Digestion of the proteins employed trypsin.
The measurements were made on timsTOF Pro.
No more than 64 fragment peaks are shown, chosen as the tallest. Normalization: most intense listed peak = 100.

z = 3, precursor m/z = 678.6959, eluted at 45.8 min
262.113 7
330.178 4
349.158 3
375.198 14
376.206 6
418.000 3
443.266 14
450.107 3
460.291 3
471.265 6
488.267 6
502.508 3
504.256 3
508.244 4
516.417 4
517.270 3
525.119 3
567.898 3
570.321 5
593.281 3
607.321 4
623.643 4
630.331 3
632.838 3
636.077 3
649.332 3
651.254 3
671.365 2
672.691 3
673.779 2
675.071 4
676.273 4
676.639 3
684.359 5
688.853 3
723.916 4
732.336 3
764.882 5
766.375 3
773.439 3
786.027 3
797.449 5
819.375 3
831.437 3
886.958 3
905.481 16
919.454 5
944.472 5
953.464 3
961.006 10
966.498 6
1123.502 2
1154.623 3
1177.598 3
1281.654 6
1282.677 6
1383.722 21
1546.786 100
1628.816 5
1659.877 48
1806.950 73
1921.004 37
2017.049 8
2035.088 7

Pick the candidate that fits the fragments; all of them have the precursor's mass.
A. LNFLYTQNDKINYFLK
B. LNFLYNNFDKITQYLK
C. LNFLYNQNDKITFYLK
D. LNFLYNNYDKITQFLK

A
Matched ions (b and y): 13 for A, 8 for B, 10 for C and 8 for D.

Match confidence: 99%
Fragment annotation: b(3) = 375.198 | b(4)-NH3 = 471.265 | y(4) = 570.321 | y(10)-H2O²⁺ = 632.838 | prec-H2O³⁺ = 672.691 | y(5) = 684.359 | y(12)-H2O²⁺ = 764.882 | y(6) = 797.449 | b(15)²⁺ = 944.472 | y(15)²⁺ = 961.006 | y(9) = 1154.623 | y(10) = 1282.677 | y(11) = 1383.722 | y(12) = 1546.786 | y(13) = 1659.877 | y(14) = 1806.950 | y(15) = 1921.004